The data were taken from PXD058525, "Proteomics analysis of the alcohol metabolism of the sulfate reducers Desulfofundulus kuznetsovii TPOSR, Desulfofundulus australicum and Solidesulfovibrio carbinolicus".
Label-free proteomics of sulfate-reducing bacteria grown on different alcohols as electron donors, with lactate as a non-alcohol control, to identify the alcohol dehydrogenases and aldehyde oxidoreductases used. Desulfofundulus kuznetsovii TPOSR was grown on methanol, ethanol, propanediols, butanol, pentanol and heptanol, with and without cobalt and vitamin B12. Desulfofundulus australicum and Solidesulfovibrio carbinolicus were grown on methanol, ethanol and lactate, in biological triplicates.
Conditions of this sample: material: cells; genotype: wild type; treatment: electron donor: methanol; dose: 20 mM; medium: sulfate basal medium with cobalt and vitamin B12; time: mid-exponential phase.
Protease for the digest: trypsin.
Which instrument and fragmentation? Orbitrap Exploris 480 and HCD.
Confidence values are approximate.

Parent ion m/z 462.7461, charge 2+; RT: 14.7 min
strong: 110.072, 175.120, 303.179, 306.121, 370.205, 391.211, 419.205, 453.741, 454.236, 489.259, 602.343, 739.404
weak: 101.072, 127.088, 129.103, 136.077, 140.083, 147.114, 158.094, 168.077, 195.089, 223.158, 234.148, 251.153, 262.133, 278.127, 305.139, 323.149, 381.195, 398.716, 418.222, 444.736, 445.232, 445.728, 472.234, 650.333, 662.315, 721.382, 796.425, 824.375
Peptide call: QGHLWGAR (0.99)
PTMs: none
Mass error: +5.5 ppm
Share of listed intensity explained: 84%
Bonds covered: 6 of 7
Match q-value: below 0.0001
Measured neutral mass: 923.478 Da
Order not shown by the fragments: G6-A7
Assigned peaks:
| m/z | ion |
|---|---|
| 101.072 | a1+ |
| 110.072 | Imm-H |
| 158.094 | a2+ |
| 168.077 | b2-H2O+ |
| 175.120 | y1+ |
| 195.089 | GH internal |
| 223.158 | HL-CO internal |
| 251.153 | HL internal |
| 303.179 | y3+ |
| 305.139 | b3-H2O+ |
| 306.121 | b3-NH3+ |
| 323.149 | b3+ |
| 370.205 | y6++ |
| 398.716 | y7++ |
| 418.222 | b4-H2O+ |
| 419.205 | b4-NH3+ |
| 453.741 | prec-H2O++ |
| 454.236 | prec-NH3++ |
| 472.234 | y4-NH3+ |
| 489.259 | y4+ |
| 602.343 | y5+ |
| 739.404 | y6+ |
| 796.425 | y7+ |